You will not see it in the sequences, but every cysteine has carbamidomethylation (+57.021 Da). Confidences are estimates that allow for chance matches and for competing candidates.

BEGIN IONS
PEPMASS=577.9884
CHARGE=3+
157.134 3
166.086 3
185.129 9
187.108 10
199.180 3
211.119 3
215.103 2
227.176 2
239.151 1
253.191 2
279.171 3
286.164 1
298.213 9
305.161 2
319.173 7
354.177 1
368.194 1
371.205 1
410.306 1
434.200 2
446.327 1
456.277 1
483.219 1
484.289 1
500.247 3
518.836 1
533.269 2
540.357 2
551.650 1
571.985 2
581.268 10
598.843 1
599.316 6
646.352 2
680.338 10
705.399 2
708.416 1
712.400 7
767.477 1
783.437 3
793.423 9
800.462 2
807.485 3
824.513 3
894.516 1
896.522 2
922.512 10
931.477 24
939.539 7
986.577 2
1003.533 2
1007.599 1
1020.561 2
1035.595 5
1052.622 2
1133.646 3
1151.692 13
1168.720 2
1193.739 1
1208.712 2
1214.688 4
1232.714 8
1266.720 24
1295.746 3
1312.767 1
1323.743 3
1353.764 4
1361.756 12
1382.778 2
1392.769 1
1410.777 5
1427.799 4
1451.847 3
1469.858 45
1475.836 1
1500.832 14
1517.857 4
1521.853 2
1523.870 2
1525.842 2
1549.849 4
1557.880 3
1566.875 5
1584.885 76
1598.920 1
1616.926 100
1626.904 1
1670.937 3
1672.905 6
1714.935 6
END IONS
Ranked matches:
* DVREVIARIVDGSRF (0.99)
Formula: C75H126N24O23
Calculated monoisotopic mass: 1730.9428 Da
Backbone bonds with an ion: 14 of 14
Protein match: Probable methylcrotonoyl-CoA carboxylase beta chain, mitochondrial (mccc-2, P34385)
Residues: 375-389
Residues whose order the peaks leave open: none
Identified fragments: 1616.926 y14; 1266.720 b11; 1500.832 y13-17; 1151.692 b10; 1361.756 y12; 581.268 y5; 187.108 a2; 680.338 y6; 922.512 b8-17; 793.423 y7; 185.129 int(IA); 1232.714 y11; 939.539 b8; 712.400 b6; 599.316 b5; 1566.875 b14; 1410.777 b13; 1035.595 b9-17; 1549.849 b14-17; 1517.857 y13; 1133.646 y10; 166.086 y1; 1323.743 b12; 783.437 b7; 500.247 b4; 1295.746 a12; 157.134 int(IA-28); 215.103 b2; 305.161 y2-17; 1382.778 a13; 1003.533 y9-17; 571.985 precursor-18(3+); 1052.622 b9; 1020.561 y9; 1598.920 y14-18; 1392.769 b13-18; 371.205 b3; 483.219 b4-17; 354.177 b3-17; 484.289 int(VREV)

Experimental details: Sample species: Caenorhabditis elegans. Conditions of this sample: strain: syp-4::ha(ie29); gfp::cosa-1(meIs8); genotype: HA-tagged SYP-4, GFP-tagged COSA-1; material: meiotic nuclei from germline; time: young adult (48 hours after L1); medium: peptone-enriched nematode growth medium with E. coli OP50; treatment: bait: anti-HA antibody (SYP-4::HA); extract: anti-HA immunoprecipitation, in-gel digestion. The digesting enzyme was chymotrypsin.